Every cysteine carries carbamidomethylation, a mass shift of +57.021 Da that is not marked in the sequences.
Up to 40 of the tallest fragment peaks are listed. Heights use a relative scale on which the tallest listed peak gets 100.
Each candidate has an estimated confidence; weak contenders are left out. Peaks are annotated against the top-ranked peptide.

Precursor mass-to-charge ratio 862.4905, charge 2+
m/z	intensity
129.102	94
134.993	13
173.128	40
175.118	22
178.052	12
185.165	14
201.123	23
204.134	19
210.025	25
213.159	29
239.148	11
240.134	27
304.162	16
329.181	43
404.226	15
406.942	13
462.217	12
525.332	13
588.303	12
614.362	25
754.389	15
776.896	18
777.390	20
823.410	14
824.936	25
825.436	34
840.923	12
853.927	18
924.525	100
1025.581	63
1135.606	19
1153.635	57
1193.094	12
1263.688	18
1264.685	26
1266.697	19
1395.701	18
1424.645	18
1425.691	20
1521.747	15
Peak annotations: {"y1 +R": 175.118, "y4 +TGA": 404.226, "y6 +PI": 614.362, "y9 +PVN": 924.525, "y10 +T": 1025.581, "y11 +Q": 1153.635, "y12 +L": 1266.697, "b2 +LV": 213.159, "y11-H2O": 1135.606, "a2": 185.165, "SLQ internal": 329.181}
Proposed peptide: LVASSLQTPVNPITGAR, very strong, 99%
PTMs: none; Theoretical neutral mass: 1722.9628 Da; Precursor mass error: +2.1 ppm; Matched intensity: 40%; Cleavages seen: 8 of 16; From protein: Protein FAM161A (FAM161A, Q3B820); Position in protein: 10-26; Organism: Homo sapiens; Order not shown by the fragments: L1-V2, A3-S5, P9-N11, P12-I13, T14-A16

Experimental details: Organisms in this study: Homo sapiens and Mus musculus. Proteins were digested with trypsin. MS/MS acquired on Q Exactive.